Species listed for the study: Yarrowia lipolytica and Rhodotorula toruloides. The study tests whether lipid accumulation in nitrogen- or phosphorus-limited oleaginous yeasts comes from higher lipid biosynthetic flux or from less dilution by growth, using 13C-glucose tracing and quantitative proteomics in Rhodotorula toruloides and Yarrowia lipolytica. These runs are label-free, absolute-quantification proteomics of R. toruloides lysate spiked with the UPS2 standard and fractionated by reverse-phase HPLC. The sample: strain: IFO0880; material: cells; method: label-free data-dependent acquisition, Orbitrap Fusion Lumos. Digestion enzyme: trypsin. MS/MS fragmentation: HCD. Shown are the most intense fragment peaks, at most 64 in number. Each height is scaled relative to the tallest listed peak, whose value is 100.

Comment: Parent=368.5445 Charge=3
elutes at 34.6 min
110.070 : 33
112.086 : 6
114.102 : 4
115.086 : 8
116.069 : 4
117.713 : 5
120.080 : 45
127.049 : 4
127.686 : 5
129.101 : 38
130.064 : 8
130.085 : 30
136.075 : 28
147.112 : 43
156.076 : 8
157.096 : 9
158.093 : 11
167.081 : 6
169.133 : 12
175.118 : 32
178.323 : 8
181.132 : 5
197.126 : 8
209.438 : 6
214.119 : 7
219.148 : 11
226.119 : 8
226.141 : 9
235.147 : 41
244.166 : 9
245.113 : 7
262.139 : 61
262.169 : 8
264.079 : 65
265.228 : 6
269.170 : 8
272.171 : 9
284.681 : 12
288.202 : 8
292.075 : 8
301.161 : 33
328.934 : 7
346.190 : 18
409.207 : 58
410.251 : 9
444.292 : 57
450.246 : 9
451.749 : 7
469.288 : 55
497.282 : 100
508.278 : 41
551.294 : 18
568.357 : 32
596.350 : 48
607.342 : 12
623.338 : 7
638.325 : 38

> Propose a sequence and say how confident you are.
GSRPVVVFDK, probability 99%

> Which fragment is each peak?
  112.086 imm(R-NH3)
  120.080 imm(F)
  127.049 b2-H2O
  129.101 y1-H2O
  130.085 y1-NH3
  147.112 y1
  169.133 internal-PV-CO
  197.126 internal-PV
  245.113 y2-NH3
  262.139 y2
  301.161 b3
  409.207 y3
  469.288 a5
  497.282 b5
  508.278 y4
  568.357 a6
  596.350 b6
  607.342 y5

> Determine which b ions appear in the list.
b3, b5 and b6.

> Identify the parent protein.
Putative ribosomal large subunit assembly and maintenance-related protein (AAT19DRAFT_13482, A0A2T0AEM7, Rhodotorula toruloides), residues 139 to 148 (shared; other genes: 3).

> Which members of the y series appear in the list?
y1, y2, y3, y4 and y5.